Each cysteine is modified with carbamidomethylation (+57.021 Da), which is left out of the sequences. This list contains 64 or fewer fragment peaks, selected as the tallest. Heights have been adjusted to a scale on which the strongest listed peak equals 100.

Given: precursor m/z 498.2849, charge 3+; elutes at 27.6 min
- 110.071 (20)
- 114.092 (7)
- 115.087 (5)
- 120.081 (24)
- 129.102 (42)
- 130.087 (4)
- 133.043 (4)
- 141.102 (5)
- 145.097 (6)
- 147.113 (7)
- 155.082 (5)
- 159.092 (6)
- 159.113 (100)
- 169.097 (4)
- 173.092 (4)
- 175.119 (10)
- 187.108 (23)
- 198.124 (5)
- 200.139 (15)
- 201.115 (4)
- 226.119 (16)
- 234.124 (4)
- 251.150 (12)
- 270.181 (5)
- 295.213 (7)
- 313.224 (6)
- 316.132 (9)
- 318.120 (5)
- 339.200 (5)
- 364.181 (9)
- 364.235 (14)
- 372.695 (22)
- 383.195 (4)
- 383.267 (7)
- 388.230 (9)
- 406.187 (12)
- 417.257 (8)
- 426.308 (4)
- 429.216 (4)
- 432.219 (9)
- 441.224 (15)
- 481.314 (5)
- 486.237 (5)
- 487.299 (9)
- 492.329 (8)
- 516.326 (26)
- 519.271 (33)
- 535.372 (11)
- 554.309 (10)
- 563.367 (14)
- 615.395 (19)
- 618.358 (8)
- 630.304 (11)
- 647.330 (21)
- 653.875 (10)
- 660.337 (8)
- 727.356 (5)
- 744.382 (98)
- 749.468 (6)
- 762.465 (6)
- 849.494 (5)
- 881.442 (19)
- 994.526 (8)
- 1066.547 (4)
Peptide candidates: {"SVAKLLHPQLACR": "99%"}
Formula: C65H113N21O17S
Explained intensity: 65%
Cleavages seen: 10 of 12
Observed mass: 1491.833 Da
Matched peaks: {"H immonium": 110.07, "C(cam) immonium": 133.04, "a2": 159.11, "b2-H2O": 169.10, "y1": 175.12, "b2": 187.11, "internal-PQ-CO": 198.12, "internal-AK": 200.14, "internal-PQ": 226.12, "internal-LH": 251.15, "internal-AKL": 313.22, "y2-NH3": 318.12, "internal-PQL": 339.20, "y6-NH3(2+)": 364.18, "internal-LLH": 364.24, "y6(2+)": 372.70, "y3": 406.19, "internal-AKLL": 426.31, "y7(2+)": 441.22, "b5-H2O": 481.31, "internal-KLLH": 492.33, "y4": 519.27, "y9(2+)": 554.31, "y10(2+)": 618.36, "y5-NH3": 630.30, "y5": 647.33, "y11(2+)": 653.88, "y6-NH3": 727.36, "y6": 744.38, "b7": 749.47, "y7": 881.44, "y8": 994.53}

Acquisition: Recorded for this sample: run type: standard. These are HCD spectra. The sample consists of synthetic peptides.